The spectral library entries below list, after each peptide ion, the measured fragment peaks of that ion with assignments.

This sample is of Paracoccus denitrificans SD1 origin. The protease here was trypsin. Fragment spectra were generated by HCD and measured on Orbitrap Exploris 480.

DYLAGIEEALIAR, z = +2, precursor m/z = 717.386
101.072 22
102.055 24 immonium E
107.943 16
107.951 51
110.072 56
115.844 42
120.081 104
129.102 24
136.076 120 immonium Y
143.118 41 GI-CO internal
147.113 28
157.134 65 LA-CO internal
159.092 28
159.112 15
171.114 13 GI internal
175.119 149 y1
185.129 71 LA internal
185.165 29
197.128 22
201.123 27
215.139 29 IE-CO internal
242.150 56 LAG internal
243.133 36 IE internal
246.156 98 y2
249.159 35 YL-CO internal
251.102 754 a2
277.154 35 YL internal
279.097 976 b2
300.153 21 GIE internal
327.240 25
347.160 26
357.176 32
359.240 105 y3
364.187 14 a3
371.192 23 AGIE internal
374.171 25 b3-H2O
376.186 39
379.161 22
392.181 387 b3
407.158 29
433.207 25
443.214 13 IEEA internal
460.244 13
463.220 53 b4
472.324 69 y4
492.246 53 a5
520.240 121 b5
543.362 139 y5
588.303 13
605.320 17
613.316 25
672.404 210 y6
684.353 22
726.396 29
783.442 38 y7-H2O
801.446 587 y7
872.912 18
912.490 13
914.531 206 y8
971.551 999 y9
1042.589 860 y10
1042.785 13
1101.543 20
1155.670 141 y11
How sure: very high